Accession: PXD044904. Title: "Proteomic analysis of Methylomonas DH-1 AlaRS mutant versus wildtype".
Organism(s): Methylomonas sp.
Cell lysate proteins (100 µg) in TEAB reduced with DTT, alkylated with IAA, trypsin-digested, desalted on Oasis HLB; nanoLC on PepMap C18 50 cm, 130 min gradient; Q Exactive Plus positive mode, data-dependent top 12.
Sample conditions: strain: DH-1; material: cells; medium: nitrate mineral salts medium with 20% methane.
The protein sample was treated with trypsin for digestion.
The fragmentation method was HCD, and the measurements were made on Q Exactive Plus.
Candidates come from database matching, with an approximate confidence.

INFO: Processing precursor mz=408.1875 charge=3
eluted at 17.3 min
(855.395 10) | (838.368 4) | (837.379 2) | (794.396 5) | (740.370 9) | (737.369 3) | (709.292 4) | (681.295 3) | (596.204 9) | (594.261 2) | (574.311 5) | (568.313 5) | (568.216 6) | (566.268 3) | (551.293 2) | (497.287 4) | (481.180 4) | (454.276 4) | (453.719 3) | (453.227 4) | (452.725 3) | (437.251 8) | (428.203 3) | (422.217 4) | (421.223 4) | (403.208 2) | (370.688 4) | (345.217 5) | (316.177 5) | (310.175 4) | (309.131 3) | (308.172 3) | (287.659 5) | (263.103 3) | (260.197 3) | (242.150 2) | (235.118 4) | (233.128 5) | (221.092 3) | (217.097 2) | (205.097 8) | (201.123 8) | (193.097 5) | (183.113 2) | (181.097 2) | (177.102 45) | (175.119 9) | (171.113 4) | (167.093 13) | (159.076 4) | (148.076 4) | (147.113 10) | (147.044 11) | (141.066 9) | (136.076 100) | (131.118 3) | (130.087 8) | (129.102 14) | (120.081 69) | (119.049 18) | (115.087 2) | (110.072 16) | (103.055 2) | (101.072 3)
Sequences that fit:
  YGFDGDNH[+57.0215]LK, 0.90
Elemental formula: C54H75N15O18 | Theoretical neutral mass: 1221.5415 Da | Backbone bonds with an ion: 6 of 9 | Neutral mass: 1221.541 Da | Residues the ladder does not order: Y1-G2, G5-N7
Peaks accounted for: immonium H 110.07, immonium F 120.08, y1-H2O 129.10, y1-NH3 130.09, immonium Y 136.08, y1 147.11, int GF-CO 177.10, a2 193.10, int GF 205.10, b2 221.09, y2 260.20, int FD 263.10, int H[+57.0215]L 308.17, int NH[+57.0215] 309.13, y6²⁺ 370.69, int NH[+57.0215]L 422.22, y7²⁺ 428.20, y3-NH3 437.25, y3 454.28, int GDNH[+57.0215] 481.18, y4-NH3 551.29, y6 740.37, y7-H2O 837.38, y7-NH3 838.37, y7 855.40